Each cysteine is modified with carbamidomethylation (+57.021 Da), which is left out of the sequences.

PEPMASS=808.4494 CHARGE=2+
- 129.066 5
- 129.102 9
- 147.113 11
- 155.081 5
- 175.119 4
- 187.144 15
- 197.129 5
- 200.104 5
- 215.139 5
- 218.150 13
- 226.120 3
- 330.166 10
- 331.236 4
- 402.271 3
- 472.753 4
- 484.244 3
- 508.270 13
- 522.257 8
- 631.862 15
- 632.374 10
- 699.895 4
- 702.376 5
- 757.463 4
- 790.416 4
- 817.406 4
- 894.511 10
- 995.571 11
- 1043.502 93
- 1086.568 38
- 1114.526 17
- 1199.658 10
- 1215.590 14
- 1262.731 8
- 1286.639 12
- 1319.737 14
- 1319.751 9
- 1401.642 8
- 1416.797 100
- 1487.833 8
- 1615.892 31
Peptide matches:
1. GAAPGPGLTHGNIAAIAK, firm, 99%
Formula: C71H118N22O21; Calculated mass: 1614.8842 Da; Precursor mass error: +0.0 ppm; Matched intensity: 47%; Measured neutral mass: 1614.884 Da; Stretches of unproven order: G1-A2, P6-L8, G11-A14
Peak annotations:
m/z 129.07: b2
m/z 129.10: y1-H2O
m/z 147.11: y1
m/z 200.10: b3
m/z 218.15: y2
m/z 226.12: int. APG
m/z 331.24: y3
m/z 402.27: y4
m/z 631.86: y13++
m/z 699.90: y15-H2O++
m/z 757.46: y8
m/z 894.51: y9
m/z 995.57: y10
m/z 1262.73: y13
m/z 1319.74: y14
m/z 1416.80: y15
m/z 1487.83: y16
m/z 1615.89: precursor

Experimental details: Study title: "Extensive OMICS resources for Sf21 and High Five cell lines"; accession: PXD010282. The study covers Spodoptera frugiperda and Trichoplusia ni. Experimental condition: strain: High Five; material: cells; extract: tryptic peptides, high pH reversed-phase prefractionated; method: MaxQuant Andromeda peak list, HCD FTMS. Peptides were generated by digestion with trypsin. Peaks come from MaxQuant's processed lists, in which most multiply charged fragments are given as 1+.